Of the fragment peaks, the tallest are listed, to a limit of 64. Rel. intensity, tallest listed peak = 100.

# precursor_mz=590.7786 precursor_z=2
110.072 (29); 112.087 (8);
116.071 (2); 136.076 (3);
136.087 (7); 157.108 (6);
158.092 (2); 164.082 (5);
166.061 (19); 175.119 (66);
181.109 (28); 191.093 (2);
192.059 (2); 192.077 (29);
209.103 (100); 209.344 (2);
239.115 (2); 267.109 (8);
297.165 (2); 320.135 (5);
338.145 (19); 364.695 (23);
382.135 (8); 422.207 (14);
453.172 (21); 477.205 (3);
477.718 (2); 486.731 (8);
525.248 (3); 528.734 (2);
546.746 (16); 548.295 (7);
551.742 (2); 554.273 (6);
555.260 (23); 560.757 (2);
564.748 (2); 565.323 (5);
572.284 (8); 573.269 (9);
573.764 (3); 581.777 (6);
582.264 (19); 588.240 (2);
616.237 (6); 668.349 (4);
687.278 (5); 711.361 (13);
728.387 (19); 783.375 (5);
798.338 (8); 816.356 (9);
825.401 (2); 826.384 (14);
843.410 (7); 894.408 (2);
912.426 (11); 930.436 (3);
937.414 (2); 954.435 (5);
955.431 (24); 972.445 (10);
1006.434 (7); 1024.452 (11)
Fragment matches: 175.119 [y1 +R]; 565.323 [y4 +AYR]; 728.387 [y5 +Y]; 364.695 [y5^2+]; 843.410 [y6 +D]; 422.207 [y6^2+]; 972.445 [y7 +E]; 486.731 [y7^2+]; 555.260 [y8^2+ +H]; 209.103 [b2 +AH]; 338.145 [b3 +E]; 453.172 [b4 +D]; 616.237 [b5 +Y]; 687.278 [b6 +A]; 1006.434 [b8 +YR]; 157.108 [y1-18]; 158.092 [y1-17]; 548.295 [y4-17]; 711.361 [y5-17]; 825.401 [y6-18]; 826.384 [y6-17]; 954.435 [y7-18]; 955.431 [y7-17]; 546.746 [y8-17^2+]; 191.093 [b2-18]; 320.135 [b3-18]; 181.109 [a2]; 588.240 [a5]; 581.777 [precursor-18^2+]; 582.264 [precursor-17^2+]; 239.115 [HE-28 internal]; 267.109 [HE internal]; 382.135 [HED internal]; 554.273 [YAYR internal]; 110.072 [H immonium]; 112.087 [R-17 immonium]; 136.076 [Y immonium]
Top hit: AHEDYAYRR - 0.99
Theoretical neutral mass: 1179.5421 Da | Precursor error: +0.4 ppm | Matched intensity: 78% | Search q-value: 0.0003 | Protein match: Sarcosine dehydrogenase, mitochondrial (SARDH, Q9UL12) | Neutral mass: 1179.543 Da | Order not shown by the fragments: Y7-R8

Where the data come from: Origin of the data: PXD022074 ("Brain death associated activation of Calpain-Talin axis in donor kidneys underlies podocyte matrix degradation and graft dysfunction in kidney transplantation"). The sample material stems from Homo sapiens. Sample details: run type: fraction series; material: kidney cortex biopsy, pooled; fraction: gel slice 08. The digestion used trypsin. Acquisition instrument: Q Exactive HF.